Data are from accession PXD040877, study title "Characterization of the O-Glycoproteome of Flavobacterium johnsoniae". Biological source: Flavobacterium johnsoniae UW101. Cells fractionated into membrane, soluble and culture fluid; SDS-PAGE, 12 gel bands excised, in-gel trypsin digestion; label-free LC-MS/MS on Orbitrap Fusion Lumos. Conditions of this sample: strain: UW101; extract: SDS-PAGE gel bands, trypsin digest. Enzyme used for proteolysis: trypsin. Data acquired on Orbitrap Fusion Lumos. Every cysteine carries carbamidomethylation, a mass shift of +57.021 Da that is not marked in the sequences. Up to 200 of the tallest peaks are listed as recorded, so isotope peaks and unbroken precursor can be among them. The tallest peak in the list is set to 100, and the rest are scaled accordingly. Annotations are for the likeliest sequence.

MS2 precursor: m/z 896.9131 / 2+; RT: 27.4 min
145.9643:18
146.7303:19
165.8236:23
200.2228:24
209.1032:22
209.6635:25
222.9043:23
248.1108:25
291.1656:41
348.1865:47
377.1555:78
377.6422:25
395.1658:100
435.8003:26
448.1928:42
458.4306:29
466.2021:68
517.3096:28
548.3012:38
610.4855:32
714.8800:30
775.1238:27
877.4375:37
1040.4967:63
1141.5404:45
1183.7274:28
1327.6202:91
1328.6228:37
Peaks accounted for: 291.1656 (y3+), 348.1865 (y4+), 548.3012 (y6+), 877.4375 (y10+), 1040.4967 (y11+), 1141.5404 (y12+), 1327.6202 (y13+), 395.1658 (b3+), 466.2021 (b4+), 377.1555 (b3-H2O+), 448.1928 (b4-H2O+), 209.1032 (int. HA), 1328.6228 (y13+ 13C)
Proposed peptides:
1) EQHAWTYGANSSIGSGK (confidence 99%)
PTMs: none
Monoisotopic mass: 1791.8176 Da
Mass error: -3.3 ppm
Backbone bonds with an ion: 8 of 16
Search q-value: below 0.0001
Neutral mass: 1791.812 Da